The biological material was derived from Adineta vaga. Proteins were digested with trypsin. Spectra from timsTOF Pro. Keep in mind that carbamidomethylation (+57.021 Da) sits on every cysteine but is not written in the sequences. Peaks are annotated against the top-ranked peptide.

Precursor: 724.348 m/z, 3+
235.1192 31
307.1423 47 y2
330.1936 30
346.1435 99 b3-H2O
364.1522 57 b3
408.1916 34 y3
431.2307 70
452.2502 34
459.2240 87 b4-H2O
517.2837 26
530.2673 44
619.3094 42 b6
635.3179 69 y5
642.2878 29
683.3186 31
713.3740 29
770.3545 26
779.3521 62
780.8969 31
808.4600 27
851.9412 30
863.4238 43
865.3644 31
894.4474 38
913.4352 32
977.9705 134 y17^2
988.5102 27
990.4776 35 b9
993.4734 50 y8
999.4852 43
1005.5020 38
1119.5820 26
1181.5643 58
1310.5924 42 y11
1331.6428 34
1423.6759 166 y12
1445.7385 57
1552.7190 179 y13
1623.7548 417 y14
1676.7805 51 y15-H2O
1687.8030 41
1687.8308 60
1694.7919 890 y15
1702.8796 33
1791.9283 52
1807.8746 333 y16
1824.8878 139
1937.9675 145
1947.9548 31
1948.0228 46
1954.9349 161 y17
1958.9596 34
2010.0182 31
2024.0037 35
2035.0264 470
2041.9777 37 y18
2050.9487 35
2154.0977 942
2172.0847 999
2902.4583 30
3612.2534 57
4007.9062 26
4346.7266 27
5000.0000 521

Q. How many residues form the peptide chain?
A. Peptide length = 19 residues.

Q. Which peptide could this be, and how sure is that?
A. ESFIAAEIESTKDDQVTCK, probability 99%

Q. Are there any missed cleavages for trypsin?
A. Yes: after K12 (1 in all).